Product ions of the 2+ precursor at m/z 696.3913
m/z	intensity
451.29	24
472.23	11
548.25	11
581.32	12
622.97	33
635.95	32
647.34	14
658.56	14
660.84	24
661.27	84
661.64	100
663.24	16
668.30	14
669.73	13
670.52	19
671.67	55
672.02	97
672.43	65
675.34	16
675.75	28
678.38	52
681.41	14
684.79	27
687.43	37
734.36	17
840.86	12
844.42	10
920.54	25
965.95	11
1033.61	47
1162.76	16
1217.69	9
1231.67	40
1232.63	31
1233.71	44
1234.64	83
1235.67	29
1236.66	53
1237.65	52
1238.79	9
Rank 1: (tmtpro)-GWSVWLPSR
Assignment confidence: 0.90
Mods: a TMTpro tag on the N-terminus
Explained intensity: 14%
Backbone bonds with an ion: 5 of 8
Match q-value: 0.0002
Protein match: Peptidase M6-like domain-containing protein (KY5_8028c, A0A291QND1)
Position in protein: 634-642
Taxon: Streptomyces formicae
Observed mass: 1390.768 Da
Residues whose order the peaks leave open: G1-W2, S3-V4, P7-S8
Peaks accounted for:
451.29	24	unassigned
472.23	11	y_4
548.25	11	b_2
581.32	12	unassigned
622.97	33	unassigned
635.95	32	unassigned
647.34	14	unassigned
658.56	14	y_5
660.84	24	unassigned
661.27	84	unassigned
661.64	100	unassigned
663.24	16	unassigned
668.30	14	unassigned
669.73	13	unassigned
670.52	19	unassigned
671.67	55	unassigned
672.02	97	unassigned
672.43	65	unassigned
675.34	16	unassigned
675.75	28	unassigned
678.38	52	unassigned
681.41	14	unassigned
684.79	27	unassigned
687.43	37	precursor-H2O^2
734.36	17	b_4
840.86	12	unassigned
844.42	10	y_7
920.54	25	b_5
965.95	11	unassigned
1033.61	47	b_6
1162.76	16	unassigned
1217.69	9	b_8
1231.67	40	unassigned
1232.63	31	unassigned
1233.71	44	unassigned
1234.64	83	unassigned
1235.67	29	unassigned
1236.66	53	unassigned
1237.65	52	unassigned
1238.79	9	unassigned

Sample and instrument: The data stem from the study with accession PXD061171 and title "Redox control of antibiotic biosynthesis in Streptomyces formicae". Taxon: Streptomyces formicae. The digestion used trypsin. Mass spectrometer: Orbitrap Eclipse. Fragmentation method: CID. Fragments were measured at unit resolution, so match them within 0.5 m/z.